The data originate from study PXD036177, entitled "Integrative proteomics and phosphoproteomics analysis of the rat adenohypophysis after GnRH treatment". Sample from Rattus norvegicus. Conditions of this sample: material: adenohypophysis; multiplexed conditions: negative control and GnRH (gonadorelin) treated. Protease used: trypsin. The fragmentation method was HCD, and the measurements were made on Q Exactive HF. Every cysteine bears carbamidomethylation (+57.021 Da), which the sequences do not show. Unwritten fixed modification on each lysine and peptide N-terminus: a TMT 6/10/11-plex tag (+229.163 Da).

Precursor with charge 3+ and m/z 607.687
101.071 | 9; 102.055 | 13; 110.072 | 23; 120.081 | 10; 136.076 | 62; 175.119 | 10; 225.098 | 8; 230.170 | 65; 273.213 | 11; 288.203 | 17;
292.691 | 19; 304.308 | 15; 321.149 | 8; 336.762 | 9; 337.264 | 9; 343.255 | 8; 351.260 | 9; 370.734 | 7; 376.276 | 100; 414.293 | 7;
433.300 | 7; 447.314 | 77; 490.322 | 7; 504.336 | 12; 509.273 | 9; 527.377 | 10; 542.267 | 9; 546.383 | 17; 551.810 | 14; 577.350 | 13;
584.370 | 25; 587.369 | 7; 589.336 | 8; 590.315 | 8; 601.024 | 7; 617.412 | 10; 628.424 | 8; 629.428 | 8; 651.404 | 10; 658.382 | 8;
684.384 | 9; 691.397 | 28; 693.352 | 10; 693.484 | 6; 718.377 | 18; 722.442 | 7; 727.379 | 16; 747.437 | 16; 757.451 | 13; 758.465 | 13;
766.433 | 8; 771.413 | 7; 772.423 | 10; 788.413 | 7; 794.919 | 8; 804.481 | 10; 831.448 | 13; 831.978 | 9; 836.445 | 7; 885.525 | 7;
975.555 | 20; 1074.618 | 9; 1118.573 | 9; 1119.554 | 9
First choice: ALYNIGNVYHAK
ID confidence: 60%
Other contenders: ALYNLGNVYHAK (prob. 35%)
Explained peaks (top candidate): [(376.276, "y(1)"), (447.314, "y(2)"), (584.370, "y(3)"), (292.691, "y(3)++"), (747.437, "y(4)"), (414.293, "b(2)"), (577.350, "b(3)"), (691.397, "b(4)"), (804.481, "b(5)"), (975.555, "b(7)"), (1074.618, "b(8)"), (273.213, "a(1)"), (110.072, "immonium H"), (136.076, "immonium Y"), (230.170, "intact tag")]